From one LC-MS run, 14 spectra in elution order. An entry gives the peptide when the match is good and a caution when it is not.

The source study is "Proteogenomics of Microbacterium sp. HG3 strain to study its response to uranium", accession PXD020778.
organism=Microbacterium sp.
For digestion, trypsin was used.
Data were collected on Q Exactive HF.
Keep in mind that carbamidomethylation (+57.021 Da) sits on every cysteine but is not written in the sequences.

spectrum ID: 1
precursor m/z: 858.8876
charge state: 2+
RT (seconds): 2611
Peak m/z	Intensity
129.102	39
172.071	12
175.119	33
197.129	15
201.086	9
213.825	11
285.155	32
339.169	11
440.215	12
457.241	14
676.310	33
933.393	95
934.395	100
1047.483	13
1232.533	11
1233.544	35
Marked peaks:
129.102 → y1-H2O
201.086 → b2
285.155 → int NGL
676.310 → y6
933.393 → y8
934.395 → y8+i
1232.533 → y11
Top candidate: AENGLADIPCPNCGTK, probability 0.90
Intensity explained: 67%
Bond coverage: 4 of 15

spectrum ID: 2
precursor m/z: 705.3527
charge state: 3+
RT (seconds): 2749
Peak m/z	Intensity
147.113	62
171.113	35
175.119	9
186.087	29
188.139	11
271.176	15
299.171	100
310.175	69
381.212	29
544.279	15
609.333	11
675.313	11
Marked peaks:
147.113 → y1
171.113 → b2
186.087 → int GQ
271.176 → a3
299.171 → b3
310.175 → y2
381.212 → y3
544.279 → y4
675.313 → y5
Top candidate: IGQLFGNRDHTTVMYAYK, probability 0.90
Intensity explained: 92%
Bond coverage: 7 of 17

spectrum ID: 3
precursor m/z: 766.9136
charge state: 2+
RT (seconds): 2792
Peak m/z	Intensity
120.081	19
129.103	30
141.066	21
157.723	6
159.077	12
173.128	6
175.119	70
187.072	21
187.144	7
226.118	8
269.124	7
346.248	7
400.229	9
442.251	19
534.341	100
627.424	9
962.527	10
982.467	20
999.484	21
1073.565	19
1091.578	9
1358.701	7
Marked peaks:
120.081 → Imm-F
159.077 → int AD-CO
175.119 → y1
187.072 → int AD
269.124 → b2-NH3
442.251 → b3
534.341 → y4
962.527 → y8
982.467 → b8-NH3
999.484 → b8
1073.565 → y9-H2O
1091.578 → y9
1358.701 → b11
Top candidate: ERREELADIFVR, probability 0.90
Intensity explained: 76%
Bond coverage: 4 of 11

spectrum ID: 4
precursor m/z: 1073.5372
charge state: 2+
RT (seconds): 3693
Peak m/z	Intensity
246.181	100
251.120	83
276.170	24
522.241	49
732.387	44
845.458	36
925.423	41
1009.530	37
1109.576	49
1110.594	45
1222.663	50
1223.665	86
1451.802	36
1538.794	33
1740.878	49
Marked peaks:
246.181 → y2
251.120 → a2
276.170 → int FK
522.241 → b4
732.387 → y6
845.458 → y7
1109.576 → y9
1222.663 → y10
Top candidate: MFKDSSEVLTYIKENDVK, probability 0.90
Intensity explained: 57%
Bond coverage: 6 of 17

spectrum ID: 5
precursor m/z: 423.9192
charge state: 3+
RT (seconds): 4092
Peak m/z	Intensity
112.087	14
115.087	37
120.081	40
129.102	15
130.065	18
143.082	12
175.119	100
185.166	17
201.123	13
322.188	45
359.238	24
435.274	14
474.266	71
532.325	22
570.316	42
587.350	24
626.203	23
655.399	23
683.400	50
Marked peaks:
112.087 → Imm-R-NH3
175.119 → y1
359.238 → y3
474.266 → y4
570.316 → b4
587.350 → y5
683.400 → b5
Top candidate: LRNWLIDIAR, probability 0.99
Intensity explained: 54%
Bond coverage: 5 of 9

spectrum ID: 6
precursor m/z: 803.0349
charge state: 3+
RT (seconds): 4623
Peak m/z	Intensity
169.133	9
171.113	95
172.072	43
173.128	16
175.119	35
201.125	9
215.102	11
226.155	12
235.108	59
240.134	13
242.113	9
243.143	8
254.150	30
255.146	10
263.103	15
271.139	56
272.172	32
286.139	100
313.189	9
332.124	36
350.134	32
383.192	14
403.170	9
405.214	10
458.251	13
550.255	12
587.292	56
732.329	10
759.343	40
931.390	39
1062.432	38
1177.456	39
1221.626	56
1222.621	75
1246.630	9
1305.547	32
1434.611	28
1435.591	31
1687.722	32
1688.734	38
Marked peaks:
171.113 → b2
173.128 → int SL-CO
175.119 → y1
201.125 → int SL
215.102 → int VD
235.108 → int FS
242.113 → int SPG
254.150 → int PGV
255.146 → y2-NH3
263.103 → int DF
272.172 → y2
286.139 → b3
332.124 → int DFS-H2O
350.134 → int DFS
383.192 → int PGVE
458.251 → y3
587.292 → y4
759.343 → y6
931.390 → y8
1062.432 → y9
1177.456 → y10
1305.547 → y11
1687.722 → y15
1688.734 → b17-NH3
Top candidate: AVDFSLSPGVEKDMGDGDEWPR, probability 0.99
Intensity explained: 68%
Bond coverage: 12 of 21

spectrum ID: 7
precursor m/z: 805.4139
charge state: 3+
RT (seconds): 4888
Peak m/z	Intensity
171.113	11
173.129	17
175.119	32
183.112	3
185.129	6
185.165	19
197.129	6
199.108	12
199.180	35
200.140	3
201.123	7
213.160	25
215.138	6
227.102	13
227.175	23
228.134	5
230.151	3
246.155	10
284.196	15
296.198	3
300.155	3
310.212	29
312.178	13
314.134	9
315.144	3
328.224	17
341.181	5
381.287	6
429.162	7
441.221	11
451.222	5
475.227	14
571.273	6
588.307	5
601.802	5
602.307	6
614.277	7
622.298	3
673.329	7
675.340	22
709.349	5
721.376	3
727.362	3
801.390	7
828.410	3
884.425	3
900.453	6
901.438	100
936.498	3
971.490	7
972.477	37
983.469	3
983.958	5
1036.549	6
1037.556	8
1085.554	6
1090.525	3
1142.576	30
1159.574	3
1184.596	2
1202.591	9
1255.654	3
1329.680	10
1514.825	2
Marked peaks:
171.113 → int VA
173.129 → int SL-CO
175.119 → y1
183.112 → int SL-H2O
185.129 → int IA
197.129 → int TL-H2O
199.108 → int PE-CO
200.140 → int KA
201.123 → int SL
215.138 → int TL
227.102 → int PE
228.134 → int QV
230.151 → b2
284.196 → int LGI
314.134 → int PES
315.144 → int WQ
451.222 → y8²⁺
475.227 → y4
571.273 → y5-NH3
588.307 → y5
673.329 → b6
675.340 → y6
801.390 → b7
884.425 → y8-NH3
900.453 → b8
901.438 → y8
971.490 → b9
972.477 → y9
1085.554 → y10
1142.576 → y11
1159.574 → b11
1255.654 → y12
1329.680 → b13
Top candidate: TKADAWQVASTLGIAPESLGQDR, probability 0.99
Intensity explained: 60%
Bond coverage: 14 of 22

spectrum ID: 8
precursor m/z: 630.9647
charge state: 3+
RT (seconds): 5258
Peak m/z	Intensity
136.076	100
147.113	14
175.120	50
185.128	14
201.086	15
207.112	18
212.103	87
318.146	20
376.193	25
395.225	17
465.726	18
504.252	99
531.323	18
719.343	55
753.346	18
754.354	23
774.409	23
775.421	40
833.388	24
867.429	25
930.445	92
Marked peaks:
175.120 → y1
207.112 → a2
212.103 → int PN
376.193 → y4
465.726 → y10²⁺
504.252 → y6
719.343 → y8
754.354 → y15-H2O²⁺
833.388 → y9
930.445 → y10
Top candidate: FSMFSTFIPNSQGAGGSR, probability 0.90
Intensity explained: 62%
Bond coverage: 6 of 17

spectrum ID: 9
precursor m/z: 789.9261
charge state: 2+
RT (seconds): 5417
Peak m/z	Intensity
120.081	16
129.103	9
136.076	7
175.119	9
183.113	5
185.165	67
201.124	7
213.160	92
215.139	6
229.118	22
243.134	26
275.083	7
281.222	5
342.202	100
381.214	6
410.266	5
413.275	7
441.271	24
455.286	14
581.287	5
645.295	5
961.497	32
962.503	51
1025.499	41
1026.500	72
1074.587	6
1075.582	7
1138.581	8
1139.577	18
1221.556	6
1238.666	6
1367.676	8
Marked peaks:
120.081 → Imm-F
129.103 → y1-H2O
183.113 → int SI-H2O
185.165 → a2
201.124 → int SI
213.160 → b2
215.139 → int LE-CO
229.118 → int EV
243.134 → int LE
342.202 → b3
381.214 → y3
413.275 → a4
441.271 → b4
455.286 → int LEVL
581.287 → y5
645.295 → int PSIM[Oxidation]AE
961.497 → y9-CH4SO
1025.499 → y9
1074.587 → y10-CH4SO
1075.582 → y10-CH4SO+i
1138.581 → y10
Top candidate: VLEVLPSIM[Oxidation]AEFSK, probability 0.90
Intensity explained: 72%
Bond coverage: 6 of 13

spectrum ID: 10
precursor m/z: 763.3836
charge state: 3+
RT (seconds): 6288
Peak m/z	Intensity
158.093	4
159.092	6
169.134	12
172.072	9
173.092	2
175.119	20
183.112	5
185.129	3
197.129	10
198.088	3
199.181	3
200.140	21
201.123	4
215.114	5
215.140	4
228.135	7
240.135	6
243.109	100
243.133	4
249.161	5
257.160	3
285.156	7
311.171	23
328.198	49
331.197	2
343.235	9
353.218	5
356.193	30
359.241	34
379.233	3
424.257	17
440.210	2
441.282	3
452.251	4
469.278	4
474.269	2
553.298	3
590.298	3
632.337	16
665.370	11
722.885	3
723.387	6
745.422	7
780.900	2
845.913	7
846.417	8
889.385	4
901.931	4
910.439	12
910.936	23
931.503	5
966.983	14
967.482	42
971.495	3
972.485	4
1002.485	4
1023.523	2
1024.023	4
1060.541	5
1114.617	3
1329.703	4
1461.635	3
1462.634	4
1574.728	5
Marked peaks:
158.093 → y1-NH3
159.092 → Imm-W
172.072 → int GN
175.119 → y1
185.129 → int AL
200.140 → int NI-CO
215.114 → a3
215.140 → int IE-CO
228.135 → int NI
243.109 → b3
243.133 → int IE
285.156 → int GNI
328.198 → a4
356.193 → b4
359.241 → y3
441.282 → a5
452.251 → b5-NH3
469.278 → b5
474.269 → y4
632.337 → y6
665.370 → y11²⁺
722.885 → y12²⁺
723.387 → y12²⁺+i
745.422 → y7
845.913 → y14²⁺
846.417 → y14²⁺+i
901.931 → y15-NH3²⁺
910.439 → y15²⁺
910.936 → y15²⁺+i
931.503 → y8
966.983 → y16²⁺
1023.523 → y17²⁺
1024.023 → y17²⁺+i
1060.541 → y9
Top candidate: AGNIIEMDDLREWLGTDALR, probability 0.99
Intensity explained: 69%
Bond coverage: 13 of 19

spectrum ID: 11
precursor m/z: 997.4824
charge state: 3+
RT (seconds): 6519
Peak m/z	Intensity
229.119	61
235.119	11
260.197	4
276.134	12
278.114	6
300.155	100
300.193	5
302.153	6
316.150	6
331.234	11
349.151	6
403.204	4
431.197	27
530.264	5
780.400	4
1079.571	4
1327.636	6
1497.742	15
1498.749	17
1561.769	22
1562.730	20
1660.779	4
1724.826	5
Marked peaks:
229.119 → b2
235.119 → int PH
260.197 → y2
276.134 → int FQ
278.114 → int NY
300.155 → b3
302.153 → int AMV
331.234 → y3
349.151 → int NYA
403.204 → a4
431.197 → b4
530.264 → b5
780.400 → y7
1327.636 → y12
1724.826 → y15
Top candidate: DIAMVFQNYALYPHM[Oxidation]TVAENMGFALK, probability 0.65; or DIAMVFQNYALYPHMTVAENM[Oxidation]GFALK, probability 0.25

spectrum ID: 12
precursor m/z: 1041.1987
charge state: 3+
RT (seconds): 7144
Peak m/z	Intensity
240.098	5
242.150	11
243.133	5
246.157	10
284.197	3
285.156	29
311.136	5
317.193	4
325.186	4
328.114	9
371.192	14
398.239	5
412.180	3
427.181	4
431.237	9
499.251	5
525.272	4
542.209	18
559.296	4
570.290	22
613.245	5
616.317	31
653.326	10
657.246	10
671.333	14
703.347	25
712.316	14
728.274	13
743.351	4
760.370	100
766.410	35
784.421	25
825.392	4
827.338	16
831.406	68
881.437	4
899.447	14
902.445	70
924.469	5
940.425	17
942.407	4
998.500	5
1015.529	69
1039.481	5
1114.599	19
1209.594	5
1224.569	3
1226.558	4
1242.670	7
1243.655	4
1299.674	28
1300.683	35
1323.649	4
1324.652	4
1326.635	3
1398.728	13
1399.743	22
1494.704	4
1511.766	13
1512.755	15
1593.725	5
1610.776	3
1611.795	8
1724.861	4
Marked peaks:
242.150 → b3
243.133 → int LE
246.157 → y2
284.197 → int AVI
285.156 → int VGQ
317.193 → y3
328.114 → int DPD
371.192 → b4
398.239 → int IVGQ
427.181 → int PDDV
431.237 → y4
499.251 → b5
542.209 → int PDDVD
559.296 → y5
570.290 → b6
613.245 → int PDDVDA
616.317 → y6
653.326 → b7-H2O
671.333 → b7
703.347 → y7
743.351 → y8-NH3
760.370 → y8
766.410 → b8-H2O
784.421 → b8
831.406 → y9
881.437 → b9-H2O
899.447 → b9
902.445 → y10
998.500 → y11-NH3
1015.529 → y11
1114.599 → y12
1226.558 → b12
1299.674 → y14
1300.683 → y14+i
1593.725 → b16-NH3
Top candidate: GALEQATIDPDDVDAVIVGQVLAAGSGQNAAR, probability 0.99
Intensity explained: 76%
Bond coverage: 20 of 31

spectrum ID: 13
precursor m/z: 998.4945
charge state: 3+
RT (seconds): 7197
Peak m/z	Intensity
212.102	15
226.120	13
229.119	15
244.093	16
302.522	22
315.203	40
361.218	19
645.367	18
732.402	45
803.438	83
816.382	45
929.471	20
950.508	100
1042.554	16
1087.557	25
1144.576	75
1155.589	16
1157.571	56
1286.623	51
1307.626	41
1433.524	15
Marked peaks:
229.119 → int DL
361.218 → y3
645.367 → y6
732.402 → y7
803.438 → y8
816.382 → b8
929.471 → b9
950.508 → y9
1042.554 → b10
1087.557 → y10
1144.576 → y11
1157.571 → b11
1286.623 → b12
1307.626 → y12
Top candidate: DRGATLSDLLDELGETYGHFASGQVSVR, probability 0.90
Intensity explained: 82%
Bond coverage: 13 of 27

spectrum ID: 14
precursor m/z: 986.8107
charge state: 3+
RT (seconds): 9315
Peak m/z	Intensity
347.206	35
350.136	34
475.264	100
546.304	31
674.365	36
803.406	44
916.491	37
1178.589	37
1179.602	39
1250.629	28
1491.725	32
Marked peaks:
347.206 → y3
350.136 → b3
475.264 → y5
546.304 → y6
674.365 → y7
803.406 → y8
916.491 → y9
1178.589 → y11
1179.602 → y11+i
Top candidate: ADYMGMLGTVMNALALQDFLEQAGAATR, probability 0.90
Intensity explained: 87%
Bond coverage: 8 of 27